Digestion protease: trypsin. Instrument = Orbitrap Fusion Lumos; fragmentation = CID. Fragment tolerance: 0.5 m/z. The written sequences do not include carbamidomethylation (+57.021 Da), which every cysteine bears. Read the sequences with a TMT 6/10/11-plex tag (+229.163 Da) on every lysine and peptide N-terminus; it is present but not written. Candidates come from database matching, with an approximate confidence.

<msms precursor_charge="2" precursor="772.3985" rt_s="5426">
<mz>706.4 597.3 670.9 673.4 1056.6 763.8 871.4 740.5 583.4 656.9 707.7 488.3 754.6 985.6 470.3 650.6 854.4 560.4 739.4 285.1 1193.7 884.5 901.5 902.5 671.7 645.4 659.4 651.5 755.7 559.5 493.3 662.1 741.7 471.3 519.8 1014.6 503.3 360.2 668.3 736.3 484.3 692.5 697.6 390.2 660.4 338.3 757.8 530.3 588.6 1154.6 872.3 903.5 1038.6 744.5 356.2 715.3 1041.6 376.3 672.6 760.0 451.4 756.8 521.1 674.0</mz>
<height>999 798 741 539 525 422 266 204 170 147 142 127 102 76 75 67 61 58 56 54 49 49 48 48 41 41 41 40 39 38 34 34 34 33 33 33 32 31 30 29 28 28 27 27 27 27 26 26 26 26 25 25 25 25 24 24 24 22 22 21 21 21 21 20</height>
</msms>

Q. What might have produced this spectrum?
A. CLGIPNTAHFAN
ID confidence: 99%

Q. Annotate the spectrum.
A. y4 = 488.3; y8 = 871.4; y10 = 1041.6; y11 = 1154.6; b1 = 390.2; b2 = 503.3; b3 = 560.4; b4 = 673.4; b6 = 884.5; b7 = 985.6; b8 = 1056.6; b9 = 1193.7; b9++ = 597.3; b10++ = 670.9; b11++ = 706.4; y4-H2O = 470.3; y8-NH3 = 854.4; b8-H2O = 1038.6; a4 = 645.4; precursor-H2O++ = 763.8; y8 iso1 = 872.3

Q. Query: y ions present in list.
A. y4, y8, y10 and y11.

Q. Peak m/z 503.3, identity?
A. The peak at m/z 503.3 is assigned to b2, which represents the first 2 residues (CL), charge 1+.